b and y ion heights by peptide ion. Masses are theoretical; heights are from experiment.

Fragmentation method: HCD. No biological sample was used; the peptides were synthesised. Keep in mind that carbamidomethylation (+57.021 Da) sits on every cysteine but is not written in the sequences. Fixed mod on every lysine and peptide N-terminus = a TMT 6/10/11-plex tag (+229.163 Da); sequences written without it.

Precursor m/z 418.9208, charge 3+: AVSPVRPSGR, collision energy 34
175.1190 29 y1
208.6162 13 y4(2+)
232.1404 4 y2
286.6668 3 y5(2+)
301.2073 15 b1
319.1725 8 y3
336.2010 12 y6(2+)
384.7274 8 y7(2+)
400.2757 32 b2
416.2252 100 y4
420.2687 27 b6(2+)
428.2434 12 y8(2+)
477.7776 17 y9(2+)
487.3078 82 b3
512.3110 6 b8(2+)
540.8218 15 b9(2+)
683.4290 8 b5
768.4475 2 y7
855.4796 1 y8

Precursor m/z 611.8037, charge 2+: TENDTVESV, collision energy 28
118.0863 25 y1
205.1183 85 y2
331.2179 3 b1
334.1609 13 y3
460.2605 5 b2
574.3034 7 b3
689.3303 28 b4
790.3781 95 b5
889.4465 100 b6
1018.4890 82 b7
1105.5211 5 b8

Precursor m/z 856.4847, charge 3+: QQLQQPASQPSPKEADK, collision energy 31
358.2288 20 b1
376.2757 70 y1
486.2874 23 b2
491.3027 6 y2
562.3398 16 y3
573.3502 43 y6(2+)
599.3714 26 b3
665.3926 81 y8(2+)
691.3824 11 y4
727.4300 43 b4
729.4219 10 y9(2+)
772.9379 21 y10(2+)
855.4886 100 b5
921.0121 9 y13(2+)
1003.5572 11 b14(2+)
1023.5784 13 b7
1041.5834 10 y15(2+)
1096.5892 29 b16(2+)
1105.6127 16 y16(2+)
1110.6105 14 b8
1145.6930 20 y6
1232.7251 9 y7
1238.6691 25 b9
1329.7778 38 y8
1422.7539 7 b11

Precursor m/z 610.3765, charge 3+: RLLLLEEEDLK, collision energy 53
193.6393 100 b1(2+)
250.1813 30 b2(2+)
306.7234 32 b3(2+)
363.2654 17 b4(2+)
376.2757 49 y1
386.2713 30 b1
419.8074 7 b5(2+)
484.3287 7 b6(2+)
489.3598 23 y2
499.3554 9 b2
548.8500 2 b7(2+)
604.3867 6 y3
612.4395 15 b3
725.5235 11 b4
733.4293 3 y4
838.6076 3 b5
967.6501 2 b6

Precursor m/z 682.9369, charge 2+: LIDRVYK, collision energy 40
343.2543 77 b1
364.2368 7 b4(2+)
376.2757 56 y1
397.7579 96 y4(2+)
455.2714 9 y5(2+)
456.3383 28 b2
511.8134 5 y6(2+)
539.3391 51 y2
571.3653 100 b3
638.4075 54 y3
727.4664 28 b4
794.5086 48 y4
826.5348 6 b5
909.5355 10 y5
989.5981 11 b6
1022.6196 17 y6

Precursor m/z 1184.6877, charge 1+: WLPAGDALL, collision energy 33
416.2495 91 b1
529.3336 100 b2
626.3864 3 b3
656.3614 22 y7
697.4235 11 b4
754.4449 5 b5
769.4454 9 y8
869.4719 36 b6
940.5090 18 b7
1053.5930 13 b8

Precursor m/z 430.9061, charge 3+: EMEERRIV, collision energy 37
118.0863 14 y1
231.1703 5 y2
272.1899 30 y4(2+)
336.7112 90 y5(2+)
359.2128 100 b1
387.2714 11 y3
452.7234 12 b5(2+)
466.7527 25 y7(2+)
490.2533 58 b2
530.7740 6 b6(2+)
619.2959 71 b3
748.3385 12 b4

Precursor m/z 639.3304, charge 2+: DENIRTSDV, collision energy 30
118.0863 1 y1
233.1132 4 y2
345.1971 11 b1
421.1929 1 y4
429.2375 14 b5(2+)
474.2397 5 b2
479.7614 3 b6(2+)
523.2774 5 b7(2+)
577.2940 1 y5
580.7909 100 b8(2+)
588.2827 7 b3
690.3781 1 y6
701.3668 5 b4
804.4210 5 y7
933.4636 7 y8

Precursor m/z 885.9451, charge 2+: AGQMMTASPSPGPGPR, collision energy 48
175.1190 17 y1
272.1717 10 y2
301.2073 59 b1
329.1932 2 y3
358.2288 55 b2
426.2459 21 y4
483.2674 6 y5
486.2874 100 b3
580.3202 29 y6
617.3278 61 b4
667.3522 3 y7
748.3683 31 b5
764.4050 16 y8
849.4160 27 b6
851.4370 4 y9
920.4531 9 b7
922.4741 5 y10
1007.4852 6 b8
1023.5218 3 y11
1154.5623 4 y12

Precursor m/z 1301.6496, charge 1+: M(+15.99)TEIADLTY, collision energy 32
283.1288 3 y2
377.2056 24 b1
478.2533 11 b2
607.2959 74 b3
720.3799 52 b4
791.4171 30 b5
906.4440 100 b6
1019.5281 31 b7
1120.5757 16 b8